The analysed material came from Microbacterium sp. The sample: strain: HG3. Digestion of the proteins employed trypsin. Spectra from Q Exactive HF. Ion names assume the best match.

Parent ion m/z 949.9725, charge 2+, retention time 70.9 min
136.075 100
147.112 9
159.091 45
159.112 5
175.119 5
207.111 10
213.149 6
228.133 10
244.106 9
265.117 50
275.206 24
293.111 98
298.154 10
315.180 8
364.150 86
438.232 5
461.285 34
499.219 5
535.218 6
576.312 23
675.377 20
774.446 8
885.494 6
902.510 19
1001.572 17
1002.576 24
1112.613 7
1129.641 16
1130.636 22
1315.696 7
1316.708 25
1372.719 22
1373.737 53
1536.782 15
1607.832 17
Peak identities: {"y_1": 147.112, "y_2": 275.206, "y_3": 461.285, "y_4": 576.312, "y_5": 675.377, "y_6": 774.446, "y_7": 902.510, "y_8": 1001.572, "y_9": 1129.641, "y_10": 1315.696, "y_11": 1372.719, "b_2": 293.111, "b_3": 364.150, "y_9-NH3": 1112.613, "a_2": 265.117, "internal QV": 228.133, "internal GW": 244.106, "internal WK": 315.180, "immonium Y": 136.075, "immonium W": 159.091, "y_9 13C": 1130.636}
Top hit: YEAYGWQVQVVDWKK
Assignment confidence: firm, 99%
PTMs: none
Monoisotopic mass: 1897.9363 Da
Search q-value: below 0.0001
Neutral mass: 1897.930 Da